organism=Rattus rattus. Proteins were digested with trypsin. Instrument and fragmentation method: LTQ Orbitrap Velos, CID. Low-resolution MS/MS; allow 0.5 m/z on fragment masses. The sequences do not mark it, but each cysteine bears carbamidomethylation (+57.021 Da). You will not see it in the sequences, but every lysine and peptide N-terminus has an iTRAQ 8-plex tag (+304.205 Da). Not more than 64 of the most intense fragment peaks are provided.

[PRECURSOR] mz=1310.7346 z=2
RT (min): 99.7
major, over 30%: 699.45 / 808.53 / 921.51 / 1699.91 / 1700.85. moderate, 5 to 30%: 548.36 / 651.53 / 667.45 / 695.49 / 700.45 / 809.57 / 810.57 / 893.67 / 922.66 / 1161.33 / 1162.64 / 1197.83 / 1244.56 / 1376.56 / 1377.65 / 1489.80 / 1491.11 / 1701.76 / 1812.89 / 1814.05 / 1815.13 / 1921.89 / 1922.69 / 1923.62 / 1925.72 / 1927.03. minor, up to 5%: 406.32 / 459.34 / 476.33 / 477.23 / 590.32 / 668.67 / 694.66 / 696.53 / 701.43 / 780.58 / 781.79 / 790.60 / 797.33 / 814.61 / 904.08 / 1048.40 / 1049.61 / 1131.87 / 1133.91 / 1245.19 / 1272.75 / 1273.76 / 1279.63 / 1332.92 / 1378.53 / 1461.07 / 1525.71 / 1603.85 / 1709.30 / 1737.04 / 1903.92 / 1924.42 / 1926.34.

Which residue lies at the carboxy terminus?
R = arginine.

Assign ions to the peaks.
1699.91 → y16
1700.85 → y16 isotope
699.45 → y7
921.51 → b6
808.53 → b5
548.36 → b3
695.49 → b4
700.45 → y7 isotope
1921.89 → b15
809.57 → b5 isotope
922.66 → b6 isotope
1489.80 → y14
1922.69 → b15 isotope
667.45 → a4
1244.56 → b9
1376.56 → y13
1812.89 → y17
893.67 → a6
1048.40 → y10
459.34 → b2-H2O
780.58 → a5
814.61 → y8
477.23 → b2
406.32 → b1
790.60 → b5-H2O
797.33 → y8-NH3
1131.87 → b8
696.53 → b4 isotope
1903.92 → b15-H2O

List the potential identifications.
TAAFLLPILSQIYADGPGEALR 99%